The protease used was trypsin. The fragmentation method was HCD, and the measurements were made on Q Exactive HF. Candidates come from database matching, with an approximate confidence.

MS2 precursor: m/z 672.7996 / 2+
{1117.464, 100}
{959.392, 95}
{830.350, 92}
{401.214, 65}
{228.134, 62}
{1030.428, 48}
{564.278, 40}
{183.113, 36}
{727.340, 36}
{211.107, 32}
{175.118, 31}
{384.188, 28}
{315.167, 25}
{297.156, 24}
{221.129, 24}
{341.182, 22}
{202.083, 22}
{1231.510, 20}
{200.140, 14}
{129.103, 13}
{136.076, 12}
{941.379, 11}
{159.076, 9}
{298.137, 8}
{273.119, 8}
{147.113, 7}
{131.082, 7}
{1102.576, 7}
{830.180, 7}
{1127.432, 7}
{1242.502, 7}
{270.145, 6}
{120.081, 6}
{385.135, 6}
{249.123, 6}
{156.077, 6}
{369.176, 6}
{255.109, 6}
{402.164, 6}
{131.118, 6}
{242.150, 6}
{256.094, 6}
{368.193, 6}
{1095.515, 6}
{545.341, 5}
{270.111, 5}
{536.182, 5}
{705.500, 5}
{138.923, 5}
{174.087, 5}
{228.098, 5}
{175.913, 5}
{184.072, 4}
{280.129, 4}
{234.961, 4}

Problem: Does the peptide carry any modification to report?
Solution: None.

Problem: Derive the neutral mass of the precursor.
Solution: The neutral mass is 1343.585 Da, from (m/z − 1.00728) × 2.

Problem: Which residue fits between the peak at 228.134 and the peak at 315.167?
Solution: The two peaks differ by 87.033; this matches serine (S), residue mass 87.032.

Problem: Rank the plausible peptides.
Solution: LNSAECYYPER
Posterior probability: 99%

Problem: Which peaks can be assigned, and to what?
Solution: 131.08 is int. SA-28; 136.08 is Y immonium; 159.08 is int. SA; 174.09 is int. NS-28; 175.12 is y1; 184.07 is int. NS-18; 200.14 is a2; 202.08 is int. NS; 211.11 is b2-17; 228.13 is b2; 255.11 is int. NSA-18; 273.12 is int. NSA; 297.16 is b3-18; 298.14 is b3-17; 315.17 is b3; 368.19 is b4-18; 369.18 is b4-17; 384.19 is y3-17; 401.21 is y3; 402.16 is int. NSAE; 564.28 is y4; 727.34 is y5; 830.35 is y6; 941.38 is y7-18; 959.39 is y7; 1030.43 is y8; 1117.46 is y9; 1231.51 is y10

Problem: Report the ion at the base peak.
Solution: At m/z 1117.464: y9, corresponding to the last 9 residues (SAECYYPER), charge 1+.

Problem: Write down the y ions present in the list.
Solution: y1, y3, y4, y5, y6, y7, y8, y9 and y10.

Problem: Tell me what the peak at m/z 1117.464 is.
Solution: The peak at m/z 1117.464 is y9: the last 9 residues (SAECYYPER), charge 1+.

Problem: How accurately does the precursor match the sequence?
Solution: Expected m/z 672.7981; deviation +2.3 ppm.